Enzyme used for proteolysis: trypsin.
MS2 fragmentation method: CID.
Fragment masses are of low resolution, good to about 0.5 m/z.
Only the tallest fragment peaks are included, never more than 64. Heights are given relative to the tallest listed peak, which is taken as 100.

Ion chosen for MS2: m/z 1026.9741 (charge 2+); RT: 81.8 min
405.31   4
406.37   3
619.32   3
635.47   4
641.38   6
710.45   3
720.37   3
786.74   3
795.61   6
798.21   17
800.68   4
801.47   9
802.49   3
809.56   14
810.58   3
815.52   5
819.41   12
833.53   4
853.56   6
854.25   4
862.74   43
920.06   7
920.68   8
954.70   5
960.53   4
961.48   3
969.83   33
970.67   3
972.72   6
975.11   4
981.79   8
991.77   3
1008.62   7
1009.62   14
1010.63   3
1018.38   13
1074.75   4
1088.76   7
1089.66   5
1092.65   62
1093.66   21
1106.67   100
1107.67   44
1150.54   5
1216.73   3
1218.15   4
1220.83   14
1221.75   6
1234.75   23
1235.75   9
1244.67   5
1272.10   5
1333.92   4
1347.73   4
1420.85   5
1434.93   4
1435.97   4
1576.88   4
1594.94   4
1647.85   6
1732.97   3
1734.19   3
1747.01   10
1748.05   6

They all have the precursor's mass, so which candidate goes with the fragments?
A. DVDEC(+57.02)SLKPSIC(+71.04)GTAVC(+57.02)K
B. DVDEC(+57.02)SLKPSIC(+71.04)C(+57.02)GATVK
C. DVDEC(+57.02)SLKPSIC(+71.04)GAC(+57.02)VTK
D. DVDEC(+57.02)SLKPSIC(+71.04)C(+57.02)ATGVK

Answer: A
Matched ions (b and y): 19 for A, 16 for B, 16 for C and 15 for D.

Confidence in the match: 0.90
Peaks accounted for:
| m/z | ion |
|---|---|
| 406.37 | y3 |
| 619.32 | b5 |
| 635.47 | y6 |
| 798.21 | y14(2+) |
| 801.47 | b7-H2O |
| 802.49 | b7-H2O 13C |
| 809.56 | y7 |
| 810.58 | y7 13C |
| 819.41 | b7 |
| 862.74 | y15(2+) |
| 920.06 | y16(2+) |
| 969.83 | y17(2+) |
| 1009.62 | y9 |
| 1010.63 | y9 13C |
| 1018.38 | parent-H2O(2+) |
| 1088.76 | y10-H2O |
| 1106.67 | y10 |
| 1107.67 | y10 13C |
| 1234.75 | y11 |
| 1235.75 | y11 13C |
| 1244.67 | b11 |
| 1347.73 | y12 |
| 1434.93 | y13 |
| 1435.97 | y13 13C |
| 1594.94 | y14 |
| 1647.85 | b15 |
| 1747.01 | b16 |
| 1748.05 | b16 13C |